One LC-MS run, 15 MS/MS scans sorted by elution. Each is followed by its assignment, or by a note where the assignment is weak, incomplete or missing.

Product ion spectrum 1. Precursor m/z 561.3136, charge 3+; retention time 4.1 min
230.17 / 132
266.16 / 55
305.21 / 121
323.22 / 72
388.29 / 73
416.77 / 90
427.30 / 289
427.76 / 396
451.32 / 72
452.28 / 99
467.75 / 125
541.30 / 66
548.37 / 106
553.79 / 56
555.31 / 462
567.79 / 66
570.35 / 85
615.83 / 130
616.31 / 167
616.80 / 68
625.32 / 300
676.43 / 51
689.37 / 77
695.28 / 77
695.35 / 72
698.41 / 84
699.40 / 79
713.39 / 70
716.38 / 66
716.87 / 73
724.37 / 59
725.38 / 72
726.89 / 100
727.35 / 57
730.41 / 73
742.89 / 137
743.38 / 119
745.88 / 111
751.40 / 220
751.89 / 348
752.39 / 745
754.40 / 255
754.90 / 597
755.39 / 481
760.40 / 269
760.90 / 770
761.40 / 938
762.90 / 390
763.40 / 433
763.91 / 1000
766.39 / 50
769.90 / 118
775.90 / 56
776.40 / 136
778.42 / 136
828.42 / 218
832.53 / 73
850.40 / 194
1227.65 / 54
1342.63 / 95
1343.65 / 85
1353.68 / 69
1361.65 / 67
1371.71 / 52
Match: [TMTpro]-FFGGDRGAPK[TMTpro] with a sodium ion in place of a proton (+21.982 Da); the site is not settled
Confidence in the match: 40%
Identified fragments:
451.32 y1
548.37 y2
676.43 y4
832.53 y5
416.77 y5++
615.83 y9++
452.28 b1
713.39 b4
850.40 b5
567.79 b8++
616.31 b9++
555.31 p-H2O+++
305.21 whole tag

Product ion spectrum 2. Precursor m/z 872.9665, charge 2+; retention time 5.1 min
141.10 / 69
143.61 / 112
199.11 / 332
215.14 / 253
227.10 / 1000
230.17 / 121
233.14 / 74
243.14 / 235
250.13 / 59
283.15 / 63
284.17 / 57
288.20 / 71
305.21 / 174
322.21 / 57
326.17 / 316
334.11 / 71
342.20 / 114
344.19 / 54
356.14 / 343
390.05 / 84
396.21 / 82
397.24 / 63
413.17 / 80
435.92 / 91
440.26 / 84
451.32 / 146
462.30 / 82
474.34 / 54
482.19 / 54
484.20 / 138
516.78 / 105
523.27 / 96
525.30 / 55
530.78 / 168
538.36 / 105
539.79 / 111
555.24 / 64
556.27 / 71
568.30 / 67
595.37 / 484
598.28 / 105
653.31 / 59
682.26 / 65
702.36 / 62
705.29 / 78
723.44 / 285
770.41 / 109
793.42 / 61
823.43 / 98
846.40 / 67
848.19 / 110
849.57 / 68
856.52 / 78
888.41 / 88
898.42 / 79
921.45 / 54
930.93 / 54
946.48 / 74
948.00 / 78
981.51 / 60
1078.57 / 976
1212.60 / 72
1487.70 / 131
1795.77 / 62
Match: ELVPEVPEEQGSK[TMTpro]
Confidence in the match: 99%
Identified fragments:
451.32 y1
538.36 y2
595.37 y3
723.44 y4
981.51 y6
1078.57 y7
539.79 y7++
702.36 y10++
243.14 b2
342.20 b3
568.30 b5
530.78 y7-H2O++
215.14 a2
326.17 internal-VPE
356.14 internal-PEE
484.20 internal-PEEQ
305.21 whole tag

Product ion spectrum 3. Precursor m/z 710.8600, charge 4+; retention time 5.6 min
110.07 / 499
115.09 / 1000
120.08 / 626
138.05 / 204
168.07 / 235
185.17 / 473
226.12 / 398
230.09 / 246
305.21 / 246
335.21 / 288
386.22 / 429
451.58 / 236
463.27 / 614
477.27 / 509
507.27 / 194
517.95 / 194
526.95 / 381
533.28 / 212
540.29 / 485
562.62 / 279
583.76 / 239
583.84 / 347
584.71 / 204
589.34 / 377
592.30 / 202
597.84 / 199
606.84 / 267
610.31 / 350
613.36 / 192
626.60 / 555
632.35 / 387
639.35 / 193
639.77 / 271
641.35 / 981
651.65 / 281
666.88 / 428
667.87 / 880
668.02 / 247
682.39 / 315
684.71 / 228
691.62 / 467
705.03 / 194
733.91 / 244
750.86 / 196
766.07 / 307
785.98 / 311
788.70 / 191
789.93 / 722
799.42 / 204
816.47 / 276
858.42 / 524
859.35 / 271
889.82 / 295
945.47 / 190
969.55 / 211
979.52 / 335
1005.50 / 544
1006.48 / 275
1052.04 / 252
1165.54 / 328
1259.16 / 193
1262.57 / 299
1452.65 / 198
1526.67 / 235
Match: [TMTpro]-LHNFHQLSAPQPC[Carbamidomethyl]FTFSHPNR with an M+1 precursor
Confidence in the match: 99%
Identified fragments:
386.22 y3
610.31 y5
858.42 y7
1005.50 y8
1165.54 y9
1262.57 y10
335.21 b3++
816.47 b4
477.27 b5++
597.84 b7++
641.35 b8++
451.58 b9+++
592.30 y5-H2O
589.34 b7-NH3++
632.35 b8-H2O++
667.87 b9-H2O++
110.07 imm H
120.08 imm F
305.21 whole tag

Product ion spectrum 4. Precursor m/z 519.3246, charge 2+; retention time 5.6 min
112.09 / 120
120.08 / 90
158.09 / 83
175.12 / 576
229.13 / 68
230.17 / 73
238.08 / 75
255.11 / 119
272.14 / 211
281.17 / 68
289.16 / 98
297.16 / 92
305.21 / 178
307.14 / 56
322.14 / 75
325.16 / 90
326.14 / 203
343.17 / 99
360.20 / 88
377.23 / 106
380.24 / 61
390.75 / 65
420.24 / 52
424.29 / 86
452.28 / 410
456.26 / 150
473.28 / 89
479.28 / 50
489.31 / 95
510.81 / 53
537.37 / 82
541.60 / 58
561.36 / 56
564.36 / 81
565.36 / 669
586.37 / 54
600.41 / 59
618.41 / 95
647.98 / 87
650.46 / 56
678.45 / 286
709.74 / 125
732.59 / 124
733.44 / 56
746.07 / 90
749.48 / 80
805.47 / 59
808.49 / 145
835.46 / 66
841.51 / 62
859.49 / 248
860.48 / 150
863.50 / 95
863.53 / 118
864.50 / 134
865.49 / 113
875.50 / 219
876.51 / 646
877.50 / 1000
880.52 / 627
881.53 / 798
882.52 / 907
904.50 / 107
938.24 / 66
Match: [TMTpro]-FLLAGGR
Confidence in the match: 95%
Specificity: one end was not made by the enzyme
Identified fragments:
175.12 y1
289.16 y3
360.20 y4
473.28 y5
586.37 y6
452.28 b1
565.36 b2
678.45 b3
749.48 b4
863.53 b6
158.09 y1-NH3
272.14 y3-NH3
343.17 y4-NH3
456.26 y5-NH3
424.29 a1
537.37 a2
650.46 a3
510.81 p-NH3++
112.09 imm R-NH3
120.08 imm F
305.21 whole tag

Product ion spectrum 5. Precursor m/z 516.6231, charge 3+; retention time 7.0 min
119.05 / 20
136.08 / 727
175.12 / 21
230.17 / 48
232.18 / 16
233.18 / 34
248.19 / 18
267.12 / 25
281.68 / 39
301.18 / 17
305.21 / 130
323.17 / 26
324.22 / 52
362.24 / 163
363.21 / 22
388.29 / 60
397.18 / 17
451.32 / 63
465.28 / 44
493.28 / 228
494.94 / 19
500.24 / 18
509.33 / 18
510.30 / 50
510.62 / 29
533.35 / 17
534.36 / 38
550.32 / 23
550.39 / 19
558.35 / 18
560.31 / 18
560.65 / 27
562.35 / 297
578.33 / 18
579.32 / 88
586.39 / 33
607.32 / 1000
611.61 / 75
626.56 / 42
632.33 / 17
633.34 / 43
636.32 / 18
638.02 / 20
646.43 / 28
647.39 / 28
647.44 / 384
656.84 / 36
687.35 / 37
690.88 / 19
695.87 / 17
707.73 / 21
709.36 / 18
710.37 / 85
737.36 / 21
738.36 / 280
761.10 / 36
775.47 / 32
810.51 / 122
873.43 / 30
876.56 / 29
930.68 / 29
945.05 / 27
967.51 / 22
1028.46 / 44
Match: [TMTpro]-GMNMYLT[Dehydrated]K[TMTpro]
Confidence in the match: 90%
Identified fragments:
451.32 y1
534.36 y2
647.44 y3
324.22 y3++
810.51 y4
362.24 b1
493.28 b2
607.32 b3
738.36 b4
465.28 a2
579.32 a3
710.37 a4
510.62 p-H2O+++
136.08 imm Y
305.21 whole tag

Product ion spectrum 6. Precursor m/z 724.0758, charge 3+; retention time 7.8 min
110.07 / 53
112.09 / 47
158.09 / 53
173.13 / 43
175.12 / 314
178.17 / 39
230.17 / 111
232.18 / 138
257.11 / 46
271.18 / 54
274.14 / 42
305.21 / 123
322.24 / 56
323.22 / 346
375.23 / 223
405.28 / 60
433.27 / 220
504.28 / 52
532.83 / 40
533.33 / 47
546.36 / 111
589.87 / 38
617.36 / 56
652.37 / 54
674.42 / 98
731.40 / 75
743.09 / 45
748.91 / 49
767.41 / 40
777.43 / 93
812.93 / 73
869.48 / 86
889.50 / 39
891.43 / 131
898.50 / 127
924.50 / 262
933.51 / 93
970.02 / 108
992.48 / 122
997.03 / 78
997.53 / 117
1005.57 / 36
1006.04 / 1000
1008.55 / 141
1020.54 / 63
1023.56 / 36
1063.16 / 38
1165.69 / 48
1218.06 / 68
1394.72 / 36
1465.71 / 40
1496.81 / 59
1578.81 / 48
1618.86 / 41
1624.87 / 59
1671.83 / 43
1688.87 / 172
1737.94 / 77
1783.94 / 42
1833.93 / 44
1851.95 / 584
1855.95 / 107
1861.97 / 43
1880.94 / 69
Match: [TMTpro]-AGLGSGLSLSGLVHP[Oxidation]ELSR
Confidence in the match: 25%
Next best: [TMTpro]-AGLGSGLSLSGLVH[Oxidation]PELSR (confidence 10%)
Localization is not certain.
Identified fragments, assuming the first:
175.12 y1
375.23 y3
504.28 y4
1023.56 y9
1624.87 y16
812.93 y16++
1737.94 y17
869.48 y17++
433.27 b2
546.36 b3
898.50 b16++
158.09 y1-NH3
405.28 a2
110.07 imm H
112.09 imm R-NH3
305.21 whole tag

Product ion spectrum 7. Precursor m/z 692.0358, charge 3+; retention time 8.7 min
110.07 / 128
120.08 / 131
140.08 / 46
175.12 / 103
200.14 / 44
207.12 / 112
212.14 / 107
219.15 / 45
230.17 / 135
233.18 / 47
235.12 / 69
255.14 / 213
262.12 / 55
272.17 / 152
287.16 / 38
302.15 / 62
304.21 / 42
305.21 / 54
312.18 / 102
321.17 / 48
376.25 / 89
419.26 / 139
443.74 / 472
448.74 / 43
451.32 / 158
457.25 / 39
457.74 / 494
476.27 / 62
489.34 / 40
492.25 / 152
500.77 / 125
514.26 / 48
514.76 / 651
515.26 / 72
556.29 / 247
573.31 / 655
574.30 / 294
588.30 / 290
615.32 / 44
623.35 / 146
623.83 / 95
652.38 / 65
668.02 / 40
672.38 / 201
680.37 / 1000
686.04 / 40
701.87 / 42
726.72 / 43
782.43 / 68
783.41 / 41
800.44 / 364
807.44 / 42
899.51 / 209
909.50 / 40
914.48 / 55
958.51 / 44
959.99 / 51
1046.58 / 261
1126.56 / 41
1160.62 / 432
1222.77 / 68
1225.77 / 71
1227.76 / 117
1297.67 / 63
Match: [TMTpro]-NFGGPHNFVQVPGFPR
Confidence in the match: 99%
Specificity: one end was not made by the enzyme
Identified fragments:
175.12 y1
272.17 y2
476.27 y4
573.31 y5
287.16 y5++
672.38 y6
800.44 y7
899.51 y8
1046.58 y9
1160.62 y10
1297.67 y11
419.26 b1
623.35 b3
680.37 b4
914.48 b6
457.74 b6++
514.76 b7++
588.30 b8++
701.87 b10++
255.14 y2-NH3
556.29 y5-NH3
783.41 y7-NH3
448.74 b6-H2O++
652.38 a4
207.12 internal-PH-CO
235.12 internal-PH
262.12 internal-NF
302.15 internal-PGF
110.07 imm H
120.08 imm F
305.21 whole tag

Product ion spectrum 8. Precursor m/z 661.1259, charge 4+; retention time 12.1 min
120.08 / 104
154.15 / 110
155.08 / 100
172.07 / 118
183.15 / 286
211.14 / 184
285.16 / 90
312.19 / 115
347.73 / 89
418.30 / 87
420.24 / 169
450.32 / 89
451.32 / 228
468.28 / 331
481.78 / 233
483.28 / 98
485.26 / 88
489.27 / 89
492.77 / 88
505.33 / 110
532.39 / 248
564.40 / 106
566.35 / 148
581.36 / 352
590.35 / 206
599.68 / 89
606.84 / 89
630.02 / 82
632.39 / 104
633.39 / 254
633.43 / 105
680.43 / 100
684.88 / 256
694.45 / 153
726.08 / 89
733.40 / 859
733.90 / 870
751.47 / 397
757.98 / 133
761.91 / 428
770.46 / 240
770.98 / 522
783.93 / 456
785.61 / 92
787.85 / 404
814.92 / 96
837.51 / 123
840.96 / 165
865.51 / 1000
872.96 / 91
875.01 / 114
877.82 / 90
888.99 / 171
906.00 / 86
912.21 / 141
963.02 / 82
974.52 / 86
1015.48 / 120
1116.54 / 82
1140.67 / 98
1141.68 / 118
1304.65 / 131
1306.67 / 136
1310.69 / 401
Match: [TMTpro]-YILGNPLTPGVTQGPQIDK[TMTpro] + a sodium ion in place of a proton (+21.982 Da) (site open)
Confidence in the match: 90%
Identified fragments:
451.32 y1
606.84 y8++
684.88 y10++
733.40 y11++
783.93 y12++
888.99 y14++
974.52 y16++
468.28 b1
581.36 b2
694.45 b3
751.47 b4
865.51 b5
837.51 a5
285.16 internal-LGN
312.19 internal-PLT
733.90 y11++ isotope

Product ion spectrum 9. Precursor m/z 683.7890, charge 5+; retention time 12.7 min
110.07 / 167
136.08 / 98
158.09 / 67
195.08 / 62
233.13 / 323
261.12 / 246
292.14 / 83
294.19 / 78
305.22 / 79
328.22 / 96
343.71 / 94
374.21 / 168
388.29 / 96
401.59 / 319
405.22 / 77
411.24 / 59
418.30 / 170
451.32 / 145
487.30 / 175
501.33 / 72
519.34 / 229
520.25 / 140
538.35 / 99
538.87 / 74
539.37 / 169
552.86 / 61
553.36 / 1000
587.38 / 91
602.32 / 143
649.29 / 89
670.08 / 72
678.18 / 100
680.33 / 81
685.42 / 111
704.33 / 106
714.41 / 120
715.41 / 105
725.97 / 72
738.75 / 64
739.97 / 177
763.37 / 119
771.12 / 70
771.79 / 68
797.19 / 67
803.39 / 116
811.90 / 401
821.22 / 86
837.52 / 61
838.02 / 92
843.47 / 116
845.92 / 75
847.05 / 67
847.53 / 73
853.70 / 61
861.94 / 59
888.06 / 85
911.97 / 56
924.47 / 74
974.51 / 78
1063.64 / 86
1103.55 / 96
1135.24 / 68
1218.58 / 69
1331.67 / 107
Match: [TMTpro]-ITPGK[TMTpro]PYILTVPGHLDEMQLDIQAR with an M+1 precursor
Confidence in the match: 99%
Identified fragments:
374.21 y3
487.30 y4
602.32 y5
715.41 y6
843.47 y7
974.51 y8
1103.55 y9
1218.58 y10
1331.67 y11
763.37 y13++
811.90 y14++
911.97 y16++
418.30 b1
519.34 b2
553.36 b5++
739.97 b8++
771.12 b16+++
158.09 y1-NH3
803.39 y14-NH3++
501.33 b2-H2O
838.02 b10-H2O++
888.06 b11-NH3++
233.13 internal-PY-CO
261.12 internal-PY
292.14 internal-PGH
405.22 internal-PGHL
520.25 internal-PGHLD
587.38 internal-PGK[TMTpro]
649.29 internal-PGHLDE
110.07 imm H
136.08 imm Y
305.22 whole tag

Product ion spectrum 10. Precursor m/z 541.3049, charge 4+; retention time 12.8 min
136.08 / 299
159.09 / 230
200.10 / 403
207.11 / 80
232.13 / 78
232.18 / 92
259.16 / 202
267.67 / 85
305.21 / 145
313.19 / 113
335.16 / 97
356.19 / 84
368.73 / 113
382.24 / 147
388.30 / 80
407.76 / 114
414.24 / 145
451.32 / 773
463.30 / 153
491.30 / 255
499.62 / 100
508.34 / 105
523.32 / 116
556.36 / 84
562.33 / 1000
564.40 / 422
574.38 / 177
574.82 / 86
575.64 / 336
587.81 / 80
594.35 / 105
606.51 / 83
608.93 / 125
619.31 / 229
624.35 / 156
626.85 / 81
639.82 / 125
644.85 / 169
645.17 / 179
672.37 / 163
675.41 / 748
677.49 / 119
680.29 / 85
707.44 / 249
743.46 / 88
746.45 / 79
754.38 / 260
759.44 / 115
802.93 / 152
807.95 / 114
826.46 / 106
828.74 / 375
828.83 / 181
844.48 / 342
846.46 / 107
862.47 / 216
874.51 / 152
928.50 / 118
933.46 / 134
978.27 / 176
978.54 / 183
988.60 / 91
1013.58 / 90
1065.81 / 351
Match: [TMTpro]-WAIAQLNYADM[Oxidation]LK[TMTpro] with an M+1 precursor
Confidence in the match: 99%
Identified fragments:
451.32 y1
564.40 y2
826.46 y4
587.81 y7++
491.30 b1
562.33 b2
675.41 b3
746.45 b4
874.51 b5
463.30 a1
313.19 internal-IAQ
356.19 internal-QLN
136.08 imm Y
159.09 imm W
305.21 whole tag

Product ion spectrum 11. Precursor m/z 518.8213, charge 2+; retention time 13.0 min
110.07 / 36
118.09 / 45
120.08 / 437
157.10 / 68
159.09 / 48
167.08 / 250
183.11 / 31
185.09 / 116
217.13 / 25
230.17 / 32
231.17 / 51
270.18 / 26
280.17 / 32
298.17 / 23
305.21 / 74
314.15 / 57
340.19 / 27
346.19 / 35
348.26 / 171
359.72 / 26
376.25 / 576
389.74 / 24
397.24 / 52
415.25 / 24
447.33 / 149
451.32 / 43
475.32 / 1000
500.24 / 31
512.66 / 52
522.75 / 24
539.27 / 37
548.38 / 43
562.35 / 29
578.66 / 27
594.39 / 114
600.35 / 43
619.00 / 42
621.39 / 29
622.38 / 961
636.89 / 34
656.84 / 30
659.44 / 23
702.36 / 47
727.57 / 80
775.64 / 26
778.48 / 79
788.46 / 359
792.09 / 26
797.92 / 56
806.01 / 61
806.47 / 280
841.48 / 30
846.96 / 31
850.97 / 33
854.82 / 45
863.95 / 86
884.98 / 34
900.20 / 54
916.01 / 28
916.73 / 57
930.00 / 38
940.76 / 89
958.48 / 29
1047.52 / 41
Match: [TMTpro]-AVFPSIV
Confidence in the match: 85%
Specificity: one end was not made by the enzyme
Identified fragments:
118.09 y1
231.17 y2
415.25 y4
376.25 b1
475.32 b2
622.38 b3
806.47 b5
397.24 y4-H2O
788.46 b5-H2O
348.26 a1
447.33 a2
594.39 a3
778.48 a5
157.10 internal-PS-CO
167.08 internal-PS-H2O
185.09 internal-PS
280.17 internal-PSI-H2O
298.17 internal-PSI
120.08 imm F
305.21 whole tag

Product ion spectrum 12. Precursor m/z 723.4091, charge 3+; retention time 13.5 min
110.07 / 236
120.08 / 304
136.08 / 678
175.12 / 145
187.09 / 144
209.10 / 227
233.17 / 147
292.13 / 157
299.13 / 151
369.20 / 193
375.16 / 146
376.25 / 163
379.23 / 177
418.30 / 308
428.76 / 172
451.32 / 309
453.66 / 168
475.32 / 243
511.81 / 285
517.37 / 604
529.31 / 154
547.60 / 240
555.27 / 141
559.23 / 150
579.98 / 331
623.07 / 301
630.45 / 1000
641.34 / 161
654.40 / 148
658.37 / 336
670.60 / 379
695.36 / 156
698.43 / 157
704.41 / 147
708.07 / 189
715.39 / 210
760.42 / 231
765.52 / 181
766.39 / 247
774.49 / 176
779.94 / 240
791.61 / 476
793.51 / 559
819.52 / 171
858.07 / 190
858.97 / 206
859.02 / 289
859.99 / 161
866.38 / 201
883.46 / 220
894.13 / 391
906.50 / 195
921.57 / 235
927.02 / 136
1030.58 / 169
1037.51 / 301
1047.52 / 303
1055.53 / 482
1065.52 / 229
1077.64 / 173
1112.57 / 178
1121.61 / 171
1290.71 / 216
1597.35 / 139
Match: [TMTpro]-IVLYQTDASLTPWTVR with an M+1 precursor
Confidence in the match: 99%
Identified fragments:
175.12 y1
658.37 y5
1030.58 y9
418.30 b1
517.37 b2
630.45 b3
793.51 b4
921.57 b5
641.34 y5-NH3
765.52 a4
136.08 imm Y

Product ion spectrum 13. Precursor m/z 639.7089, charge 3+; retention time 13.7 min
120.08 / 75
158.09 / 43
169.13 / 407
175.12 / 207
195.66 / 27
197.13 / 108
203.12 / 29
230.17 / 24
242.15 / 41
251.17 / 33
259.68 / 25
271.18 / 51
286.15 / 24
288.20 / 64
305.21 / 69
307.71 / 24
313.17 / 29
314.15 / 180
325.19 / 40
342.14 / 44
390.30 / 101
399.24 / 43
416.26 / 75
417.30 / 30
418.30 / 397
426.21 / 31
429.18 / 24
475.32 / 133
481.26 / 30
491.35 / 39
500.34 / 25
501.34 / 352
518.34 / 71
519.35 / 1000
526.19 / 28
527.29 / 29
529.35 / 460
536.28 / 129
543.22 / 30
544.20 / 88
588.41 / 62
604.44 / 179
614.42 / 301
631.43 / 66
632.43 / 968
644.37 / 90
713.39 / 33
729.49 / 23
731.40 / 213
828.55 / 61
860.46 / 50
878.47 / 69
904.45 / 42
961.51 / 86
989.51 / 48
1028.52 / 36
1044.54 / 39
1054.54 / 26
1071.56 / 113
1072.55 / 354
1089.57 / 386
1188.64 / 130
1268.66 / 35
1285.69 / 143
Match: [TMTpro]-ITIPVQTFSN[Ammonia-loss]LQIR
Confidence in the match: 70%
Identified fragments:
175.12 y1
288.20 y2
416.26 y3
529.35 y4
713.39 y6
860.46 y7
961.51 y8
481.26 y8++
1089.57 y9
1188.64 y10
1285.69 y11
418.30 b1
519.35 b2
632.43 b3
729.49 b4
828.55 b5
158.09 y1-NH3
271.18 y2-NH3
399.24 y3-NH3
1071.56 y9-H2O
1072.55 y9-NH3
536.28 y9-H2O++
1268.66 y11-NH3
501.34 b2-H2O
614.42 b3-H2O
390.30 a1
491.35 a2
604.44 a3
169.13 internal-PV-CO
197.13 internal-PV
242.15 internal-LQ
325.19 internal-PVQ
120.08 imm F
305.21 whole tag

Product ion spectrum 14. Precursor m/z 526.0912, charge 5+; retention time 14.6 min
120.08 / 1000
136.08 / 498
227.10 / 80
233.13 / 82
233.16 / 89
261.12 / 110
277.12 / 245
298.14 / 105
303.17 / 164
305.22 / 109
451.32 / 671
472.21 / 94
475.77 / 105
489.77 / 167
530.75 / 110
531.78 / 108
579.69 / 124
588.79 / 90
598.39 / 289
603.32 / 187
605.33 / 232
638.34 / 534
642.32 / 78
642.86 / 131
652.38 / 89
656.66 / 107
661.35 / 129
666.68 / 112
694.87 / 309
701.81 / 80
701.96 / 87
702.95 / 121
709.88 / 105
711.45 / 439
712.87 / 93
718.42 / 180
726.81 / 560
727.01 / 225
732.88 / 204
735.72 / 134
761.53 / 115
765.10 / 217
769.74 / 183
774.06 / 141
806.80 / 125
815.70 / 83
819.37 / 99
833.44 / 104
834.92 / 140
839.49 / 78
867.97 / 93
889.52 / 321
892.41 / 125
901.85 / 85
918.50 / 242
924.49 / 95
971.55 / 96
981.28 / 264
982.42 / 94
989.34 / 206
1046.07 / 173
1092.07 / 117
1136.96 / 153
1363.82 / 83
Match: [TMTpro]-YHLPYPEAIFEISYFK[TMTpro] with an M+1 precursor
Confidence in the match: 85%
Identified fragments:
451.32 y1
598.39 y2
605.33 b2
303.17 b2++
718.42 b3
489.77 b5++
638.34 b8++
694.87 b9++
298.14 internal-PEA
120.08 imm F
136.08 imm Y

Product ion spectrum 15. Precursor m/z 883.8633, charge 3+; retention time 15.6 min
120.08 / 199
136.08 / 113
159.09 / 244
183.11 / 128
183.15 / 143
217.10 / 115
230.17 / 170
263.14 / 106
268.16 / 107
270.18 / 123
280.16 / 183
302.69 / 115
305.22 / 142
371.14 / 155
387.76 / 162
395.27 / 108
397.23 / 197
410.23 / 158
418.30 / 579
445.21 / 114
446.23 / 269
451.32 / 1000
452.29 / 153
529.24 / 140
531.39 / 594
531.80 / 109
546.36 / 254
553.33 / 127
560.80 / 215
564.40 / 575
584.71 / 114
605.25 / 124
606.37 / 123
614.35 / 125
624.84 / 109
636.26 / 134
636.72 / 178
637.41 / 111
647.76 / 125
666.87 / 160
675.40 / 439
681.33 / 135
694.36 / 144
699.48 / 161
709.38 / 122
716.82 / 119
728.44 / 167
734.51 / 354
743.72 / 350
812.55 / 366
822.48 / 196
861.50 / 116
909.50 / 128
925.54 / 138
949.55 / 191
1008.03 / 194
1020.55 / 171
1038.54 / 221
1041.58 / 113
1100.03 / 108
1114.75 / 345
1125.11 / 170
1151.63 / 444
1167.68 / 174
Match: [TMTpro]-AGLEFSELPVTSPLGIAVIK[TMTpro]
Confidence in the match: 90%
Specificity: one end was not made by the enzyme
Identified fragments:
451.32 y1
564.40 y2
734.51 y4
1114.75 y8
546.36 b3
675.40 b4
909.50 b6
1038.54 b7
1151.63 b8
1020.55 b7-H2O
268.16 internal-PLG
452.29 internal-PLGIA
120.08 imm F

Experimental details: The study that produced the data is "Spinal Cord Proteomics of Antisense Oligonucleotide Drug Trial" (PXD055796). Material from Homo sapiens was analysed. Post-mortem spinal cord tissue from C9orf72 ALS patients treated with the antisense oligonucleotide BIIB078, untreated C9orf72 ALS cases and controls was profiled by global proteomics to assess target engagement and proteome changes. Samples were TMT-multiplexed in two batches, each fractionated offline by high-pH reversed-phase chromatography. Sample conditions: run type: fraction series; material: spinal cord tissue; extract: high-pH reversed-phase peptide fraction; fraction: 23. Digestion of the proteins employed trypsin. MS2 spectra: HCD, acquired on Orbitrap Astral.